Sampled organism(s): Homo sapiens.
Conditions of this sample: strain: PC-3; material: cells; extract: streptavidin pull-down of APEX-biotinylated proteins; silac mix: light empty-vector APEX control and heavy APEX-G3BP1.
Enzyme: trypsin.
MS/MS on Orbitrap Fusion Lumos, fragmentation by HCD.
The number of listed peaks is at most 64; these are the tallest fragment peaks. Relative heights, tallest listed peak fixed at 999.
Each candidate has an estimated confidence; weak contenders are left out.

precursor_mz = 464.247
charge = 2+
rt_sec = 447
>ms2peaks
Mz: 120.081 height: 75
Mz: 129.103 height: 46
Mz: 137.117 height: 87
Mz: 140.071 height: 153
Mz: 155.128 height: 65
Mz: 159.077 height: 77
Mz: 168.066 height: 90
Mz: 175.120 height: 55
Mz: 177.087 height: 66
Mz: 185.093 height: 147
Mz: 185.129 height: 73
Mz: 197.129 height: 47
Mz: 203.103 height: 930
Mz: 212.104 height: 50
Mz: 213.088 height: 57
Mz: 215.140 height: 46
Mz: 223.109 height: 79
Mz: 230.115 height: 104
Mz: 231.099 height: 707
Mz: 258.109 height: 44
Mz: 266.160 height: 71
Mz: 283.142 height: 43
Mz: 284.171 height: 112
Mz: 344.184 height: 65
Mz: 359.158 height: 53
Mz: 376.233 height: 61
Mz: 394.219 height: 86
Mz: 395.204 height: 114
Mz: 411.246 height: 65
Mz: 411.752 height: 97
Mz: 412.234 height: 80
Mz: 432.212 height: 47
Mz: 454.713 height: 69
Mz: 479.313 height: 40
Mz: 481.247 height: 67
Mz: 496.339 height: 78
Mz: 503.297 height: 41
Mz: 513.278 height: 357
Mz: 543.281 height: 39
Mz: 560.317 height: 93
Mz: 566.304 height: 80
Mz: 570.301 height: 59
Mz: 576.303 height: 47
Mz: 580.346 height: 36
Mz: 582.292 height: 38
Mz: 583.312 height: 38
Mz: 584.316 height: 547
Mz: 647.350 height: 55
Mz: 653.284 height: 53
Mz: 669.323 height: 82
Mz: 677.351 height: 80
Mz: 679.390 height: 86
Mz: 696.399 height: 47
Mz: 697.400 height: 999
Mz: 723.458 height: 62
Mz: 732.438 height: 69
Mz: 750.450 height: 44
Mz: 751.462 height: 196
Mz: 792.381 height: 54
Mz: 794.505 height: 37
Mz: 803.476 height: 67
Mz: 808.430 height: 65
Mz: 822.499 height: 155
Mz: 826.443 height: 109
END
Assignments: y1 = 155.128; y2 = 284.171; y3 = 412.234; y4 = 513.278; y5 = 584.316; y6 = 697.400; y7 = 826.443; b2 = 231.099; b3 = 344.184; y1-H2O = 137.117; y2-H2O = 266.160; y3-H2O = 394.219; y3-NH3 = 395.204; y5-H2O = 566.304; y6-H2O = 679.390; y7-H2O = 808.430; b2-H2O = 213.088; a2 = 203.103; int. LA = 185.129; int. TQ-H2O = 212.104; int. TQ = 230.115; int. QE = 258.109; int. TQE = 359.158
Likeliest peptide: TELATQEK[Label:13C(6)15N(2)] [almost certain]
Formula: C32[13C]6H66N8[15N]2O16
Monoisotopic mass: 926.4800 Da
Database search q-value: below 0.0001
From protein: Plectin (PLEC, Q15149)
Observed mass: 926.479 Da